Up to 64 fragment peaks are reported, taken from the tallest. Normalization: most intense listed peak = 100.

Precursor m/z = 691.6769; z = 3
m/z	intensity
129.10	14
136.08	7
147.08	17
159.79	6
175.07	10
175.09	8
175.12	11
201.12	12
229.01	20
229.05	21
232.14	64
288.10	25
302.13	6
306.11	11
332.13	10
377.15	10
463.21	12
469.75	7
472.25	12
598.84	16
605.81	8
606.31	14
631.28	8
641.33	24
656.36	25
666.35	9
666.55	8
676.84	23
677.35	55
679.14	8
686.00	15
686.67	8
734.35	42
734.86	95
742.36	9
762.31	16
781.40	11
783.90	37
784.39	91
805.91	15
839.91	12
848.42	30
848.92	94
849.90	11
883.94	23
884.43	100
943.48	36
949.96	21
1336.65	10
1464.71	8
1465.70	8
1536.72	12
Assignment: RVTGGLLDRLDDSPDQC(cam)R
Reliability: fairly high
Chemical formula: C83H141N29O31S
Bond coverage: 5 of 17
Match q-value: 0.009
Source protein: Ankyrin-3 (ANK3, Q12955)
Location: 4217-4234
Annotation: y1 at 175.12, y3 at 463.21, b11++ at 598.84, y10++ at 631.28, b12++ at 656.36, precursor-NH3+++ at 686.00, b15++ at 805.91, y15-H2O++ at 849.90, b17++ at 949.96

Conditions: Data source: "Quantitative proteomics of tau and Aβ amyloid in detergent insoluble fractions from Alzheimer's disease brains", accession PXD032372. This sample is of Homo sapiens origin. Conditions of this sample: material: frontal cortex; clinical group: Alzheimer's disease. Protein cleavage by trypsin. MS/MS on Orbitrap Eclipse, fragmentation by HCD.